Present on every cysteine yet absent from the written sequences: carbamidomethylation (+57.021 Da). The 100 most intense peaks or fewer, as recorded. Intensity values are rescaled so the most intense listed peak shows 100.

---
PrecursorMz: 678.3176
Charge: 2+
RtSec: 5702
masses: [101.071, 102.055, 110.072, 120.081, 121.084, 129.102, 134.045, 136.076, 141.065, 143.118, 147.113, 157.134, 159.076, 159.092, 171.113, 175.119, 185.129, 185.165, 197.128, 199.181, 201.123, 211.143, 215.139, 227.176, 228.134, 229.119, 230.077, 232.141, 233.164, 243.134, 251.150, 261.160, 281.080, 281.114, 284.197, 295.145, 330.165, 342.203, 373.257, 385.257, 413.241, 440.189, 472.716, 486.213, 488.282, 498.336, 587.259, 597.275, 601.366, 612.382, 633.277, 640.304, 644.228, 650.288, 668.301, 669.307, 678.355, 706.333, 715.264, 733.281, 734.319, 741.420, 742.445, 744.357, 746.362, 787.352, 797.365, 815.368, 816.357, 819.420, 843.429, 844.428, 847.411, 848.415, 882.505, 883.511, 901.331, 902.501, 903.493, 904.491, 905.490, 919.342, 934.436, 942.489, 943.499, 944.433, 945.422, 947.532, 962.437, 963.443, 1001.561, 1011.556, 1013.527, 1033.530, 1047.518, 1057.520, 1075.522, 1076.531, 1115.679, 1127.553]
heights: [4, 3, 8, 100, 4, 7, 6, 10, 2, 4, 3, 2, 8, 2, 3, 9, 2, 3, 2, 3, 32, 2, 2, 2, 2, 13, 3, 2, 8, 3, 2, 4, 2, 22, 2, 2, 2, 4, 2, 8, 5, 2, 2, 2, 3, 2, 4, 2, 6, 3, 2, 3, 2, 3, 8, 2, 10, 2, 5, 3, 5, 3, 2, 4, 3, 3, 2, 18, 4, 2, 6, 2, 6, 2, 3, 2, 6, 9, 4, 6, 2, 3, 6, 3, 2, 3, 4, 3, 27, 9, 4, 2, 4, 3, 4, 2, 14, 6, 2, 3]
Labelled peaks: 134.045 [y(1)] | 281.114 [y(2)] | 229.119 [b(2)] | 330.165 [b(3)] | 668.301 [b(6)] | 815.368 [b(7)] | 962.437 [b(8)] | 1075.522 [b(9)] | 650.288 [b(6)-H2O] | 797.365 [b(7)-H2O] | 944.433 [b(8)-H2O] | 472.716 [b(8)-H2O++] | 1057.520 [b(9)-H2O] | 201.123 [a(2)] | 640.304 [a(6)] | 197.128 [LT-H2O internal] | 215.139 [LT internal] | 233.164 [FL-CO internal] | 261.160 [FL internal] | 295.145 [FF internal] | 440.189 [TNSH internal] | 486.213 [NSHF internal] | 110.072 [imm H] | 120.081 [imm F] | 121.084 [imm F 13C] | 669.307 [b(6) 13C] | 963.443 [b(8) 13C] | 1076.531 [b(9) 13C]
Best hit: DLTNSHFFLFD - secure, 99%
Modified residues: none | Calculated mass: 1354.6194 Da | Precursor mass error: +0.9 ppm | Bonds covered: 7 of 10 | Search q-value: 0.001 | Species: Homo sapiens | Precursor neutral mass: 1354.621 Da | Residues whose order the peaks leave open: D1-L2, N4-H6

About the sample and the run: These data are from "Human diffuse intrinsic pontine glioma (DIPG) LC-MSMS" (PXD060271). The sample was taken from Homo sapiens. Sample details: material: cells; extract: anti-Flag immunoprecipitation. Proteins were subjected to digestion with trypsin. Fragmentation: HCD; instrument: Q Exactive HF.